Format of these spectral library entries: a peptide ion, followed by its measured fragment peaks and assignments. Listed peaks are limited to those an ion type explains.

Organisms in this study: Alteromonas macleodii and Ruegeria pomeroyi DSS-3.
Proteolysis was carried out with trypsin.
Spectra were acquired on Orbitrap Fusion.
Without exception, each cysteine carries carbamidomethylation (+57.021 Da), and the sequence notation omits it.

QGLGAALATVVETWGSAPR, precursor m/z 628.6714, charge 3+
1) 155.082 / 8 "int AT-H2O"
2) 157.134 / 3 "int AL-CO"
3) 158.092 / 4 "a2"
4) 159.078 / 3 "int SA"
5) 159.092 / 51 "immonium W"
6) 169.061 / 2 "b2-NH3"
7) 171.113 / 2 "int GL"
8) 171.150 / 12 "int VV-CO"
9) 173.092 / 6 "int AT"
10) 173.128 / 8 "int TV-CO"
11) 175.119 / 15 "y1"
12) 185.128 / 3 "int AL"
13) 186.087 / 4 "b2"
14) 199.144 / 7 "int VV"
15) 200.103 / 3 "int GAA"
16) 201.124 / 14 "int TV"
17) 213.088 / 3 "int ET-H2O"
18) 228.135 / 2 "int GLG"
19) 229.119 / 15 "int VE"
20) 231.096 / 2 "int ET"
21) 255.145 / 25 "y2-NH3"
22) 260.139 / 7 "int TW-CO"
23) 268.165 / 7 "int LAT-H2O"
24) 271.176 / 3 "a3"
25) 272.172 / 29 "y2"
26) 282.145 / 9 "b3-NH3"
27) 286.177 / 2 "int LAT"
28) 288.134 / 3 "int TW"
29) 299.173 / 11 "b3"
30) 312.155 / 4 "int VET-H2O"
31) 313.187 / 3 "int LGAA"
32) 326.184 / 2 "y3-NH3"
33) 328.661 / 4 "y6-NH3^2"
34) 330.167 / 2 "int VET"
35) 337.175 / 3 "y6^2"
36) 339.165 / 14 "b4-NH3"
37) 343.208 / 17 "y3"
38) 378.694 / 2 "y7-H2O^2"
39) 409.220 / 4 "b5-H2O"
40) 410.202 / 24 "b5-NH3"
41) 430.241 / 25 "y4"
42) 480.256 / 6 "b6-H2O"
43) 481.241 / 29 "b6-NH3"
44) 487.263 / 100 "y5"
45) 498.270 / 13 "b6"
46) 583.355 / 2 "a7"
47) 593.338 / 7 "b7-H2O"
48) 594.329 / 13 "b7-NH3"
49) 611.353 / 14 "b7"
50) 664.382 / 4 "b8-H2O"
51) 673.343 / 58 "y6"
52) 682.388 / 8 "b8"
53) 765.425 / 28 "b9-H2O"
54) 774.389 / 55 "y7"
55) 783.429 / 12 "b9"
56) 864.496 / 14 "b10-H2O"
57) 882.505 / 8 "b10"
58) 885.421 / 11 "y8-H2O"
59) 903.430 / 55 "y8"
60) 984.487 / 11 "y9-H2O"
61) 1002.500 / 41 "y9"
62) 1101.569 / 3 "y10"
Estimated confidence: confident, 99%

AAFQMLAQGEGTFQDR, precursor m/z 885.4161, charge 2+
1) 157.133 / 5 "int LA-CO"
2) 158.092 / 3 "y1-NH3"
3) 175.119 / 35 "y1"
4) 185.128 / 8 "int LA"
5) 186.088 / 2 "int QG"
6) 191.117 / 3 "int AF-CO"
7) 200.103 / 3 "int AQ"
8) 217.136 / 5 "int ML-CO"
9) 219.113 / 6 "int AF"
10) 232.111 / 2 "int QM-CO"
11) 245.129 / 12 "int ML"
12) 260.107 / 9 "int QM"
13) 276.134 / 67 "int FQ"
14) 290.148 / 21 "b3"
15) 313.188 / 2 "int LAQ"
16) 316.169 / 8 "int MLA"
17) 347.171 / 14 "int AFQ"
18) 373.189 / 9 "int QML"
19) 390.214 / 2 "a4"
20) 401.181 / 7 "b4-NH3"
21) 407.175 / 12 "int FQM"
22) 418.206 / 27 "b4"
23) 444.228 / 5 "int QMLA"
24) 478.213 / 6 "int AFQM"
25) 532.224 / 3 "b5-NH3"
26) 549.248 / 18 "b5"
27) 565.272 / 13 "y4"
28) 634.339 / 3 "a6"
29) 645.311 / 2 "b6-NH3"
30) 662.335 / 11 "b6"
31) 666.320 / 5 "y5"
32) 716.339 / 2 "b7-NH3"
33) 723.340 / 40 "y6"
34) 731.838 / 2 "y13-H2O^2"
35) 733.370 / 7 "b7"
36) 852.383 / 15 "y7"
37) 892.385 / 5 "y8-NH3"
38) 909.404 / 85 "y8"
39) 1019.443 / 10 "y9-H2O"
40) 1020.440 / 24 "y9-NH3"
41) 1037.462 / 49 "y9"
42) 1090.491 / 5 "y10-H2O"
43) 1091.479 / 7 "y10-NH3"
44) 1108.500 / 100 "y10"
45) 1205.551 / 3 "b12"
46) 1221.585 / 55 "y11"
47) 1352.627 / 35 "b13"
48) 1480.683 / 2 "b14"
Estimated confidence: confident, 99%